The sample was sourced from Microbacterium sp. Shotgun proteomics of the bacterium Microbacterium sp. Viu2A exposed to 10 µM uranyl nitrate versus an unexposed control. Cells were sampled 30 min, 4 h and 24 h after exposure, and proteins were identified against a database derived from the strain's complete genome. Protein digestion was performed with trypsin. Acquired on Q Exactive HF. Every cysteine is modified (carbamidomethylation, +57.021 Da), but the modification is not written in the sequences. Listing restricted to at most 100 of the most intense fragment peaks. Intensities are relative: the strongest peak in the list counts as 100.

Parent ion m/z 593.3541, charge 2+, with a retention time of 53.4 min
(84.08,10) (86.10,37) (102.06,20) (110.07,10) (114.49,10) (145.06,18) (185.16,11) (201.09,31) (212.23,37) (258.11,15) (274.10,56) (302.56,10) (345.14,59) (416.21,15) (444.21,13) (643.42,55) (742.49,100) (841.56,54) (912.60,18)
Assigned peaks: y6 = 643.42; y7 +V = 742.49; imm K-NH3 = 84.08; imm L/I = 86.10
Top candidate: FAPAGVLAPKSK
Conf.: tentative, 60%
Next best: n/a
Neutral mass: 1184.694 Da